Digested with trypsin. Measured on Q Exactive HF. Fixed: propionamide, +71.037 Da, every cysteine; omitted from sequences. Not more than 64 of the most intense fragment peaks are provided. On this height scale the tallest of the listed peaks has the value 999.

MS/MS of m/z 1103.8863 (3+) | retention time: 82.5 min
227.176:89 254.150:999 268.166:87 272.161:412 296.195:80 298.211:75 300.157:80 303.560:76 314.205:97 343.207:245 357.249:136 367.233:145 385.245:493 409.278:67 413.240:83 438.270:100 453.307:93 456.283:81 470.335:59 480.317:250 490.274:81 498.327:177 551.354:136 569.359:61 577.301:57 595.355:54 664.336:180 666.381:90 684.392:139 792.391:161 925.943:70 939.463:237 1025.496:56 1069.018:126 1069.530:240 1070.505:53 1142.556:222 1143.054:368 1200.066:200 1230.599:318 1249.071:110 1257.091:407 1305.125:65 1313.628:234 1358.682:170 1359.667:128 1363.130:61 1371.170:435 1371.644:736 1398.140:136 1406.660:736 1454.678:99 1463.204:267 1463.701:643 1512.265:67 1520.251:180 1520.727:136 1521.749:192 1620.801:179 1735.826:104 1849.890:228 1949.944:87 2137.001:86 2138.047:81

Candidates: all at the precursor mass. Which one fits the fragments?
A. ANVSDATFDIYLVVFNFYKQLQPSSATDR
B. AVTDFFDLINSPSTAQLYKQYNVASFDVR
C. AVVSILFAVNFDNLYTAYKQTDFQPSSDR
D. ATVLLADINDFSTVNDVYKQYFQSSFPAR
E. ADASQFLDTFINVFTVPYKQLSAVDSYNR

Candidate D, ATVLLADINDFSTVNDVYKQYFQSSFPAR. b and y ions with a match: 0 for A, 1 for B, 1 for C, 27 for D and 0 for E.

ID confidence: very strong
What each peak is: 227.176 [internal-LL], 254.150 [b(3)-H2O], 272.161 [b(3)], 296.195 [internal-TVL-H2O], 298.211 [internal-LLA], 300.157 [internal-LAD], 314.205 [internal-TVL], 343.207 [y(3)], 357.249 [a(4)], 367.233 [b(4)-H2O], 385.245 [b(4)], 413.240 [internal-LLAD], 470.335 [a(5)], 480.317 [b(5)-H2O], 490.274 [y(4)], 498.327 [b(5)], 551.354 [b(6)-H2O], 569.359 [b(6)], 577.301 [y(5)], 664.336 [y(6)], 666.381 [b(7)-H2O], 684.392 [b(7)], 792.391 [y(7)], 939.463 [y(8)], 1025.496 [y(17)(2+)], 1069.018 [y(18)(2+)], 1142.556 [y(19)(2+)], 1143.054 [y(19)(2+) iso1], 1200.066 [y(20)(2+)], 1230.599 [y(10)], 1257.091 [y(21)(2+)], 1305.125 [y(22)-NH3(2+)], 1313.628 [y(22)(2+)], 1358.682 [y(11)], 1371.170 [y(23)(2+)], 1398.140 [y(24)-NH3(2+)], 1406.660 [y(24)(2+)], 1454.678 [y(25)-NH3(2+)], 1463.204 [y(25)(2+)], 1463.701 [y(25)(2+) iso1], 1521.749 [y(12)], 1620.801 [y(13)], 1735.826 [y(14)], 1849.890 [y(15)], 2137.001 [y(18)]